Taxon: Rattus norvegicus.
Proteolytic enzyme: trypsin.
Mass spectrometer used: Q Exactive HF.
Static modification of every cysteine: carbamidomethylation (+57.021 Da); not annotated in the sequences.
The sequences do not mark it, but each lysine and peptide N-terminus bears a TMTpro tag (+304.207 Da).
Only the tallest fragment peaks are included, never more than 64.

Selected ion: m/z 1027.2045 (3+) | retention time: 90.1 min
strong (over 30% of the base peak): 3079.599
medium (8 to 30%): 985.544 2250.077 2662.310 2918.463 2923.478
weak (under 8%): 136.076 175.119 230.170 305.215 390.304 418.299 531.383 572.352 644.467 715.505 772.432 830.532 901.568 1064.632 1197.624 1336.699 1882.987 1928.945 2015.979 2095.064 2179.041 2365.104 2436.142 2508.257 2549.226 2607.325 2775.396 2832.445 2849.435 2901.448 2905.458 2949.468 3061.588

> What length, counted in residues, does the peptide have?
Residues: 27.

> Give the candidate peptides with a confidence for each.
1) LLLADAYSGCMAGVRPDNVAEVVAGAR - very strong

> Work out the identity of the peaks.
136.076 Y immonium, 175.119 y1+, 305.215 intact tag, 390.304 a1+, 418.299 b1+, 531.383 b2+, 572.352 y6+, 644.467 b3+, 715.505 b4+, 772.432 y8+, 830.532 b5+, 901.568 b6+, 985.544 y10+, 1064.632 b7+, 1197.624 y12+, 1336.699 y13-NH3+, 1882.987 b15+, 1928.945 y19+, 2015.979 y20+, 2095.064 b17+, 2179.041 y21+, 2250.077 y22+, 2365.104 y23+, 2436.142 y24+, 2508.257 b21+, 2549.226 y25+, 2607.325 b22+, 2662.310 y26+, 3079.599 precursor+